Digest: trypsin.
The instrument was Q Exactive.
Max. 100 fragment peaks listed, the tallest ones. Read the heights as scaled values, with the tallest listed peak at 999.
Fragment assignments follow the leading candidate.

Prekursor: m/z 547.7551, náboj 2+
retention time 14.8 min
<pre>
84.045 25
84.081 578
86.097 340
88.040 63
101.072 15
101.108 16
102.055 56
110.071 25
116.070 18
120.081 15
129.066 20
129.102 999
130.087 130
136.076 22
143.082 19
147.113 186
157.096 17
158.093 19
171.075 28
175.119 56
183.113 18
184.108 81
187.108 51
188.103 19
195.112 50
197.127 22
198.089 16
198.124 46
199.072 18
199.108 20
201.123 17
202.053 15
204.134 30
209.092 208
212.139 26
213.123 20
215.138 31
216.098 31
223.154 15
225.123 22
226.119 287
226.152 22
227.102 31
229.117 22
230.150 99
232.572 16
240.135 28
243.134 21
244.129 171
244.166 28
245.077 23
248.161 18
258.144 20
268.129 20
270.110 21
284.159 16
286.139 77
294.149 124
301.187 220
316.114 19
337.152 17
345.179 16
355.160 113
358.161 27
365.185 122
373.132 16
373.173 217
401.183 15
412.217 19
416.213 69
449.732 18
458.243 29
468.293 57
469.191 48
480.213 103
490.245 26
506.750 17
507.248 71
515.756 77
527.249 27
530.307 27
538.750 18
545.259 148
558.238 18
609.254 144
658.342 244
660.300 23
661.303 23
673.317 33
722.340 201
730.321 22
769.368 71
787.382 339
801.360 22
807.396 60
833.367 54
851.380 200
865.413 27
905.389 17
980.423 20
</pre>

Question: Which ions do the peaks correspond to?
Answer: 84.045 (imm(E-H2O)), 84.081 (imm(K-NH3)), 86.097 (imm(L/I)), 88.040 (a1), 101.108 (imm(K)), 102.055 (imm(E)), 129.102 (y1-H2O), 130.087 (y1-NH3), 147.113 (y1), 226.119 (b2-H2O), 227.102 (b2-NH3), 230.150 (y2-CH4SO), 244.129 (b2), 294.149 (y2), 301.187 (y3-CH4SO), 316.114 (internal-EDA), 345.179 (a3), 355.160 (b3-H2O), 358.161 (internal-IED), 365.185 (y3), 373.173 (b3), 401.183 (b7++), 416.213 (y4-CH4SO), 458.243 (y8-CH4SO++), 480.213 (y4), 490.245 (y8++), 515.756 (prec-CH4SO++), 538.750 (prec-H2O++), 545.259 (y5-CH4SO), 609.254 (y5), 658.342 (y6-CH4SO), 722.340 (y6), 730.321 (b6), 787.382 (y7-CH4SO), 801.360 (b7), 833.367 (y7-H2O), 851.380 (y7)

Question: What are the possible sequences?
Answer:
#1 DKEIEDAM(+15.99)K	very high, 99%

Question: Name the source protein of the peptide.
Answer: Microtubule-associated protein futsch,Electromotor neuron-associated protein 2 (MEDL_48354, A0A8S3TQ29), residues 148 to 156.

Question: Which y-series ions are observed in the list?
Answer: y1, y2, y3, y4, y5, y6, y7 and y8.

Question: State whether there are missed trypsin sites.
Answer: The count is 1, after K2.

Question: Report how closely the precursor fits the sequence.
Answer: Since the calculated m/z is 547.7553, the error works out to -0.5 ppm.